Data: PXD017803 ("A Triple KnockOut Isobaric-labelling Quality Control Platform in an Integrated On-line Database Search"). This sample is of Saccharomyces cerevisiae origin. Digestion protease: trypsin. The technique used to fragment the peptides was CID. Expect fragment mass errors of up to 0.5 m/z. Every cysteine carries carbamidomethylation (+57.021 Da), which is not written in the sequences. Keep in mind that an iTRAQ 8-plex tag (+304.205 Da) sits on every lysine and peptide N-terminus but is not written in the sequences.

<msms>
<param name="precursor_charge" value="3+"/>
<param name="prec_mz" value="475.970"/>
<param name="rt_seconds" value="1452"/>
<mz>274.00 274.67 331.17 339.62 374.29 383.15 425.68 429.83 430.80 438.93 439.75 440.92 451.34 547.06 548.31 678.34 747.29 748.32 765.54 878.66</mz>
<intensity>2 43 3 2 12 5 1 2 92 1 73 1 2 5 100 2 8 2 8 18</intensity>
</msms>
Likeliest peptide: PYISLPK 90%; or RSSLLNK 5%
Mods: only the fixed ones
Molecular formula: C54[13C]14H112N14[15N]2O16
Fragment assignments (first sequence): 451.34 y1, 548.31 y2, 274.67 y2++, 331.17 y3++, 765.54 b4, 383.15 b4++, 878.66 b5, 439.75 b5++, 747.29 b4-H2O, 430.80 b5-H2O++, 374.29 a1 or b4-H2O++